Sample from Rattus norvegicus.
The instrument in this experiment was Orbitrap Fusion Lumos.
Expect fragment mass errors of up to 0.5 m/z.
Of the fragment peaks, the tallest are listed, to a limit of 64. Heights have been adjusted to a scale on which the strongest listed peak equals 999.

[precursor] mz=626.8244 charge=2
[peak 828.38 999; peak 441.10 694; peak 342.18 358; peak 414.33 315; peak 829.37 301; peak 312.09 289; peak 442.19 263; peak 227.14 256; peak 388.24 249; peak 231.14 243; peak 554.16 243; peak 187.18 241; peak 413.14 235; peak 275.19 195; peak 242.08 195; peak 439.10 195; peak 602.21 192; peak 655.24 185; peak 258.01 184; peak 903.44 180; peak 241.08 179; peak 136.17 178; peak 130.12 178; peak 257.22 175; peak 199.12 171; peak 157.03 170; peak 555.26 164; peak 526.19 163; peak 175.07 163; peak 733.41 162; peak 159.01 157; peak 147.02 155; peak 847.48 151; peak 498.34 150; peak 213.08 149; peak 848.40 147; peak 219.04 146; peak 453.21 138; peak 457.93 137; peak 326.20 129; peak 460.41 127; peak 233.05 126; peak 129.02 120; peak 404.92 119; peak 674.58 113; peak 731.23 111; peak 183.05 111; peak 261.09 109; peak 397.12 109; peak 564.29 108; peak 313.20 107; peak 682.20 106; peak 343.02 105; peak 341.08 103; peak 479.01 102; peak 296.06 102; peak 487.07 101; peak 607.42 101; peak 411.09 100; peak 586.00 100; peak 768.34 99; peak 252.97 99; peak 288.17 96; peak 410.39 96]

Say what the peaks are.
y1+ +K 147.02, y2+ +Q 275.19, y3+ +I 388.24, y5+ +DV 602.21, y6+ +E 731.23, y7+ +P 828.38, b2+ +(-17.03)-QE 241.08, b3+ +A 312.09, a2+ 213.08, y7+ M+1 829.37

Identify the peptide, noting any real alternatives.
(-17.03)-QEAIPEDVIQK - secure

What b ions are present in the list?
b2 and b3.